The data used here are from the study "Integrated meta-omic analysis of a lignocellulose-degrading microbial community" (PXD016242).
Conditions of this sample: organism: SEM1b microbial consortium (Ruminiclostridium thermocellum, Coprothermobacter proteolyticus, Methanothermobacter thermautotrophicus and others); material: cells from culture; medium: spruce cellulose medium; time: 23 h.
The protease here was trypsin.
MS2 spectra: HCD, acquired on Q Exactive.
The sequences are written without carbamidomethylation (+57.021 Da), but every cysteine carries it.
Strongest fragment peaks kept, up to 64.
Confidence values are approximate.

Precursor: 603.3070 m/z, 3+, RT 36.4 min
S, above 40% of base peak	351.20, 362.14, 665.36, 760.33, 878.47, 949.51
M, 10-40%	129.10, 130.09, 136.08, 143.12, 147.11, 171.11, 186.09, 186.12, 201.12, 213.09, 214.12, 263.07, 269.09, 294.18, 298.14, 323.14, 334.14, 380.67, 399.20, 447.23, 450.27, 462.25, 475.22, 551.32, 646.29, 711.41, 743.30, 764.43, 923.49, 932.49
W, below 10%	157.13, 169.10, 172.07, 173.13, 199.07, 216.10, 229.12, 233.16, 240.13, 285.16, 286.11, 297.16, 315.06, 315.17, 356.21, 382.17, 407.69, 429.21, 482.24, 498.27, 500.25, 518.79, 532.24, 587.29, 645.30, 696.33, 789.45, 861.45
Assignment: M[Oxidation]DVIGNNVANVNTVGFK
Confidence: 0.99
Competing matches: nothing close
Precursor mass error: +3.2 ppm | Cleavages seen: 15 of 16 | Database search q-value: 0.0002 | Protein: Flagellar hook protein FlgE (Cthe_0474, A3DCN3) | Protein positions: 19-35 | Taxon: Acetivibrio thermocellus | Observed mass: 1806.899 Da | Residues whose order the peaks leave open: M1-D2
Annotation:
ion	m/z
b3	362.14
y9	949.51
b7	760.33
y8	878.47
y3	351.20
y6	665.36
b4	475.22
b2	263.07
y1-H2O	129.10
int. TV	201.12
b7-NH3	743.30
y7	764.43
int. IG	171.11
y4	450.27
y1	147.11
int. NV-CO	186.12
b6	646.29
a3	334.14
y9-NH3	932.49
int. AN	186.09
int. IG-CO	143.12
b3-CH4SO	298.14
y5	551.32
int. NV	214.12
y2	294.18
y1-NH3	130.09
a4	447.23
int. IGNN	399.20
int. VNT-H2O	297.16
b5	532.24
int. GNN	286.11
int. NT	216.10
int. IGN	285.16
int. GN	172.07
b2-CH4SO	199.07
int. VNT	315.17
y8-NH3	861.45
int. NVNT	429.21
b7-CH4SO	696.33
int. TV-CO	173.13